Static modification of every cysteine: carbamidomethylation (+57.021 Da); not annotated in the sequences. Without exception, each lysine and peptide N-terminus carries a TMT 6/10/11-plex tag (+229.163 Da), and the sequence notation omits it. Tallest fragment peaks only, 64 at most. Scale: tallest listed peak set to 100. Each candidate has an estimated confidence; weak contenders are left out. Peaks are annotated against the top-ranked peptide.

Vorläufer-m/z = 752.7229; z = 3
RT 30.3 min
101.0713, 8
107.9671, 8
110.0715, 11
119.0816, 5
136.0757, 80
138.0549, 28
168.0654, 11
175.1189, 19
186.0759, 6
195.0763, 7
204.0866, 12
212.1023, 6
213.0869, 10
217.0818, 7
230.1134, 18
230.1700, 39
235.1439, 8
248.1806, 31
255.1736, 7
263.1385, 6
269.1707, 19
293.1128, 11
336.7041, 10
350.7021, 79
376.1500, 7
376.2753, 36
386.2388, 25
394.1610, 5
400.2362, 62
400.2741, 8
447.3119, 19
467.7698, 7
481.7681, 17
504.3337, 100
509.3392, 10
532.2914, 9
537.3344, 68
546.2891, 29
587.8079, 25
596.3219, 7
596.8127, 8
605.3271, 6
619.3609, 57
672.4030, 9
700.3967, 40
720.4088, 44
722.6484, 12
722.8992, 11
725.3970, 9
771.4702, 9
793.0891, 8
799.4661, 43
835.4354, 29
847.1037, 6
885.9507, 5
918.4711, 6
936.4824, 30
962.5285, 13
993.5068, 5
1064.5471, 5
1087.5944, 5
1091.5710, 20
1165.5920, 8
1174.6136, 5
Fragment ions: 376.2753 -> y1, 447.3119 -> y2, 504.3337 -> y3, 619.3609 -> y4, 720.4088 -> y5, 835.4354 -> y6, 936.4824 -> y7, 1064.5471 -> y8, 1165.5920 -> y9, 400.2741 -> b2, 537.3344 -> b3, 269.1707 -> b3^2, 700.3967 -> b4, 350.7021 -> b4^2, 799.4661 -> b5, 400.2362 -> b5^2, 962.5285 -> b6, 481.7681 -> b6^2, 1091.5710 -> b7, 546.2891 -> b7^2, 596.8127 -> b8^2, 918.4711 -> y7-H2O, 1174.6136 -> b8-H2O, 587.8079 -> b8-H2O^2, 509.3392 -> a3, 672.4030 -> a4, 771.4702 -> a5, 212.1023 -> int(TQ-H2O), 217.0818 -> int(TD), 230.1134 -> int(TQ), 235.1439 -> int(YV-CO), 263.1385 -> int(YV), 293.1128 -> int(YE), 376.1500 -> int(YET-H2O), 394.1610 -> int(YET), 101.0713 -> imm Q, 110.0715 -> imm H, 136.0757 -> imm Y, 230.1700 -> tag ion
Match: LGHYVYETQTDTN(deam)GAK (0.99)
Mods: deamidation on N13 | Precursor mass error: -0.3 ppm | Intensity explained: 79% | Bonds covered: 14 of 15 | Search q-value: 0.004 | Protein match: Toll-interacting protein (A0A0N6X8J6) | Observed mass: 2255.147 Da | Residues the ladder does not order: L1-G2

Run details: organism=Eriocheir sinensis. Proteome profiling of the androgenic gland of the Chinese mitten crab, part of a genome project that combined multiple omics to study sexual development. Androgenic gland samples from three crabs were analysed with no experimental groups. The sample: material: androgenic gland. Digestion was done with trypsin. Fragment spectra were generated by HCD and measured on Q Exactive HF.